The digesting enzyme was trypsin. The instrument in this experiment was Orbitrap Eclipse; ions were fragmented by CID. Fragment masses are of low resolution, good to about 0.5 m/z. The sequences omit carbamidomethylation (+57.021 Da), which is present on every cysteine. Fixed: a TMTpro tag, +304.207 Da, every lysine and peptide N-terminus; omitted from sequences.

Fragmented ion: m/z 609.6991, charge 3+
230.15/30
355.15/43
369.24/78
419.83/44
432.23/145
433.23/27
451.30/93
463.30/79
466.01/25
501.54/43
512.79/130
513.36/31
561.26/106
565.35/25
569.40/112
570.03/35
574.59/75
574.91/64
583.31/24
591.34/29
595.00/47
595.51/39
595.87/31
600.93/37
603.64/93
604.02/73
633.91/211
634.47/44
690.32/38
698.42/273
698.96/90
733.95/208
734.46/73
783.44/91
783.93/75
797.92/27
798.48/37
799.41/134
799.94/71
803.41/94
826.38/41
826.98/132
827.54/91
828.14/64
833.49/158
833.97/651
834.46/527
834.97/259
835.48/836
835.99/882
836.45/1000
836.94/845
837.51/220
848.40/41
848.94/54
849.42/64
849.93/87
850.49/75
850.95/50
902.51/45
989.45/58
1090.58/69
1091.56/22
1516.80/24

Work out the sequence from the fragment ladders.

The precursor m/z of 609.6991 at charge 3+ translates to a neutral mass of 1826.075 Da.

From a start of water plus a proton (19.018), the y ions read from the C-terminal end:
y ion 432.23: +413.21 = a stretch of undetermined residues
y ion 561.26: +129.03 = E
y ion 690.32: +129.06 = E
y ion 803.41: +113.09 = L/I
y ion 902.51: +99.10 = V
y ion 989.45: +86.94 = S
y ion 1090.58: +101.13 = T
MH+ - last y ion: 736.50 = K(+304.21) with the terminal +304.21

Sequence with mass gaps: KTSVLEE[413.21]. L stands for leucine or isoleucine, which have the same mass.

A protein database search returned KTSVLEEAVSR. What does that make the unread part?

The gap of 413.21 is AVSR, calculated 413.239.
Its calculated mass is 1826.076 Da, and the precursor gives 1826.075.

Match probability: 99%
Ions assigned: b7 2+ at 698.42, b6 2+ at 633.91, b8 2+ at 733.95, y4 at 432.23, b10 2+ at 826.98, b4 2+ at 512.79, b5 2+ at 569.40, y5 at 561.26, y7 at 803.41, p-H2O 3+ at 603.64, b9 2+ at 783.44, b3 2+ at 463.30, b1 2+ at 369.24, y10 at 1090.58, y9 at 989.45, y8 at 902.51, b2 2+ at 419.83, y6 at 690.32, y4 M+1 at 433.23, y10 M+1 at 1091.56